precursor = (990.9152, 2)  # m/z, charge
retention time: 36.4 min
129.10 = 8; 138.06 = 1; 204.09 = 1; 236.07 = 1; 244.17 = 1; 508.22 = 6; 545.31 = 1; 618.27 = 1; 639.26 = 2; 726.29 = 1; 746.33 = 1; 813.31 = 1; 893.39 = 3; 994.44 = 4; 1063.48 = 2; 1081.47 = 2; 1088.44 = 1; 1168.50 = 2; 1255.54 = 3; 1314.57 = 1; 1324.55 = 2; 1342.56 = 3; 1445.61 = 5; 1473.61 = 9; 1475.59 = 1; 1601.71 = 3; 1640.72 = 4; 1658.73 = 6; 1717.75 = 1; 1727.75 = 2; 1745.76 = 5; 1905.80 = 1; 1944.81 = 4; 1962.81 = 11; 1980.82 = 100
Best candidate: [Acetyl]-ATC[Carbamidomethyl]SRQFTSSSSMKGSC[Carbamidomethyl]G
Estimated probability: 99%
PTMs: acetylation on the N-terminus, carbamidomethylation on C3 and carbamidomethylation on C17 | Monoisotopic mass: 1979.8135 Da | Share of listed intensity explained: 85% | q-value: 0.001 | Precursor neutral mass: 1979.816 Da | Order taken from the database: A1-R5
Fragment assignments:
- y2+, 236.07
- y5+, 508.22
- b5+, 618.27
- y6+, 639.26
- y7+, 726.29
- b6+, 746.33
- b7+, 893.39
- b8+, 994.44
- b9+, 1081.47
- y11+, 1088.44
- b10+, 1168.50
- b11+, 1255.54
- a12+, 1314.57
- b12-H2O+, 1324.55
- b12+, 1342.56
- a13+, 1445.61
- b13+, 1473.61
- b14+, 1601.71
- b15-H2O+, 1640.72
- b15+, 1658.73
- a16+, 1717.75
- b16-H2O+, 1727.75
- b16+, 1745.76
- b17+, 1905.80
- p+, 1980.82

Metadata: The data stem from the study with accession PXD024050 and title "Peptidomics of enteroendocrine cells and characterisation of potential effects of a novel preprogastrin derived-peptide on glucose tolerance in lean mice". Material from Mus musculus was analysed. No protease step here; the peptides were measured undigested. These spectra were measured on Q Exactive.